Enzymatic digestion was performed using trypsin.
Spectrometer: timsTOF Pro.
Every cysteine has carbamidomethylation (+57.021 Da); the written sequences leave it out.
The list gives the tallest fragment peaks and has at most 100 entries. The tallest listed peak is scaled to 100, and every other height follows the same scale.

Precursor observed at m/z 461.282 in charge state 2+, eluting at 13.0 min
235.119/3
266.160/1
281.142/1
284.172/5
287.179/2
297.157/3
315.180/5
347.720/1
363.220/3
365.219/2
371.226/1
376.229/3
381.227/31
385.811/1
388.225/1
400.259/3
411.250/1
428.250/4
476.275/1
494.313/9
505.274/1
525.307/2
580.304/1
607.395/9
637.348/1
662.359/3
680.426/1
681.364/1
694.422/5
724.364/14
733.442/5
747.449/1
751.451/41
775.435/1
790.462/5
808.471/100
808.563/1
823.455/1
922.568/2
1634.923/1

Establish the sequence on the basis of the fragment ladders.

Charge 2+ and m/z 461.282 put the neutral mass of the precursor at 920.549 Da.

y fragments, read from the C-terminus, starting with one water and one proton (19.018):
y2 284.172: +265.154 = tentatively H + K, order unknown
y3 381.227: +97.055 = P
y4 494.313: +113.086 = L/I
y5 607.395: +113.082 = L/I
y6 694.422: +87.027 = S
y7 751.451: +57.029 = G
y8 808.471: +57.020 = G
Subtracting the last y ion from MH+: 113.09 = L/I

We read the b series from the N-terminus, starting from a proton (1.007):
b? 428.250: +427.243 = an unread stretch
b? 775.435: +347.185 = an unread stretch
Taking water and the last b ion from MH+ leaves 128.11 = K

Joining the ladders at b 775.435 and y 284.172: 137.04 = H

Matched to LGGSLIPHK, 920.544 Da calc. Telling L from I takes more than these masses.

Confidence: 99%
Matched peaks:
235.119	internal PH
266.160	y2-18
284.172	y2
297.157	b4-18
347.720	y6^2
376.229	y7^2
381.227	y3
388.225	b8^2
400.259	a5
428.250	b5
494.313	y4
607.395	y5
694.422	y6
733.442	y7-18
747.449	a8
751.451	y7
775.435	b8
790.462	y8-18
808.471	y8